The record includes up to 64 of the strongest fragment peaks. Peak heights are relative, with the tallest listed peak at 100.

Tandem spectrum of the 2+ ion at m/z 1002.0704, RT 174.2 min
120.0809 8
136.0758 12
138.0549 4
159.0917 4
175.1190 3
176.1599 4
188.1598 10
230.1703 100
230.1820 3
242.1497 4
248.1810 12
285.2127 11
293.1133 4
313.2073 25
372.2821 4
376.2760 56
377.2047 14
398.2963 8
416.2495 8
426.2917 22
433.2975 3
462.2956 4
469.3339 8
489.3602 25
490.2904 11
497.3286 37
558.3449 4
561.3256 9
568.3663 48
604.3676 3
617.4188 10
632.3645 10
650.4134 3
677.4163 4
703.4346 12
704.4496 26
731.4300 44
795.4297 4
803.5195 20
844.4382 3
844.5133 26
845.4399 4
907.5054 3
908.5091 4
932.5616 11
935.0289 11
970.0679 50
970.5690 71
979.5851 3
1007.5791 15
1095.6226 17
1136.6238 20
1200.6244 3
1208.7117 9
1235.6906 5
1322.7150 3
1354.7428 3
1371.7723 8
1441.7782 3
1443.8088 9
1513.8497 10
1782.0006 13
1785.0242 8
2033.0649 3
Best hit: (tmt)-M(ox)LAAYLYEVSQLK(tmt)
Conf.: 99%
Theoretical neutral mass: 2002.1215 Da | Explained intensity: 77% | Taxon: Homo sapiens
Fragment matches:
120.0809 8 unassigned
136.0758 12 imm(Y)
138.0549 4 unassigned
159.0917 4 unassigned
175.1190 3 unassigned
176.1599 4 unassigned
188.1598 10 unassigned
230.1703 100 tag ion
230.1820 3 unassigned
242.1497 4 unassigned
248.1810 12 unassigned
285.2127 11 unassigned
293.1133 4 unassigned
313.2073 25 unassigned
372.2821 4 unassigned
376.2760 56 y1
377.2047 14 b1
398.2963 8 unassigned
416.2495 8 unassigned
426.2917 22 b2-64
433.2975 3 unassigned
462.2956 4 a2
469.3339 8 unassigned
489.3602 25 y2
490.2904 11 b2
497.3286 37 b3-64
558.3449 4 unassigned
561.3256 9 b3
568.3663 48 b4-64
604.3676 3 a4
617.4188 10 y3
632.3645 10 b4
650.4134 3 unassigned
677.4163 4 unassigned
703.4346 12 unassigned
704.4496 26 y4
731.4300 44 b5-64
795.4297 4 b5
803.5195 20 y5
844.4382 3 unassigned
844.5133 26 b6-64
845.4399 4 unassigned
907.5054 3 unassigned
908.5091 4 b6
932.5616 11 y6
935.0289 11 unassigned
970.0679 50 prec-64^2
970.5690 71 prec-64^2+i
979.5851 3 unassigned
1007.5791 15 b7-64
1095.6226 17 y7
1136.6238 20 b8-64
1200.6244 3 b8
1208.7117 9 y8
1235.6906 5 b9-64
1322.7150 3 b10-64
1354.7428 3 y9-17
1371.7723 8 y9
1441.7782 3 unassigned
1443.8088 9 unassigned
1513.8497 10 y11
1782.0006 13 unassigned
1785.0242 8 unassigned
2033.0649 3 unassigned

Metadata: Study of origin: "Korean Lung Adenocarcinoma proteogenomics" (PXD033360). The sample material stems from Homo sapiens. The sample: material: lung tissue; clinical group: never-smoker lung adenocarcinoma without EGFR or ALK alteration; extract: tryptic peptides, high-pH reversed-phase fraction, global proteome; fraction: 8. Digest: trypsin. Setup: Q Exactive, HCD.